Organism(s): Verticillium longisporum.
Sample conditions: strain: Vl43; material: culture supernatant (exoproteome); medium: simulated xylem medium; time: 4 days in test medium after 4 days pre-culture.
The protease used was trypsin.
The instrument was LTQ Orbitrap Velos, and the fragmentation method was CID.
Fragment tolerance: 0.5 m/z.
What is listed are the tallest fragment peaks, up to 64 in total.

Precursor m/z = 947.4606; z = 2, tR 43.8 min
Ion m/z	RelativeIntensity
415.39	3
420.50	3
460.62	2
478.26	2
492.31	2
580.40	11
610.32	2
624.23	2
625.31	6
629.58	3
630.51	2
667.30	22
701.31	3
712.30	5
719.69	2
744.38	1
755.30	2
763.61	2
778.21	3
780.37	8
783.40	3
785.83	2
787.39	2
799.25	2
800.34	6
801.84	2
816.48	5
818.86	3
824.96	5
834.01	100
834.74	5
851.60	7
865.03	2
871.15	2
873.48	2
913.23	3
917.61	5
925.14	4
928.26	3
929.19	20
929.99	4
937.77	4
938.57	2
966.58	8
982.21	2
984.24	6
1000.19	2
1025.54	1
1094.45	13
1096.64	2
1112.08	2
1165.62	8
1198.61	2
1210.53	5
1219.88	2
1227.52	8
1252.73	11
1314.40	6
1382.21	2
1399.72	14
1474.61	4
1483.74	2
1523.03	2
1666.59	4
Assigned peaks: 478.26 -> b5-NH3, 580.40 -> y5, 624.23 -> b6-H2O, 625.31 -> b6-NH3, 667.30 -> y6, 701.31 -> a7, 712.30 -> b7-NH3, 780.37 -> y7, 783.40 -> b8-NH3, 800.34 -> b8, 834.01 -> y16++, 851.60 -> y8, 966.58 -> y9, 1025.54 -> b10-H2O, 1094.45 -> y10, 1165.62 -> y11, 1210.53 -> b12-NH3, 1227.52 -> b12, 1252.73 -> y12, 1399.72 -> y13, 1474.61 -> b14
Candidate: LNPGIFSAQDALSC[+57.0215]GSTR (near certain)
Mods: carbamidomethylation on C14 | Chemical formula: C79H128N24O28S | Theoretical neutral mass: 1892.9051 Da | Precursor mass error: +0.8 ppm | Matched intensity: 64% | Bonds covered: 11 of 17 | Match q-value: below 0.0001 | Observed mass: 1892.907 Da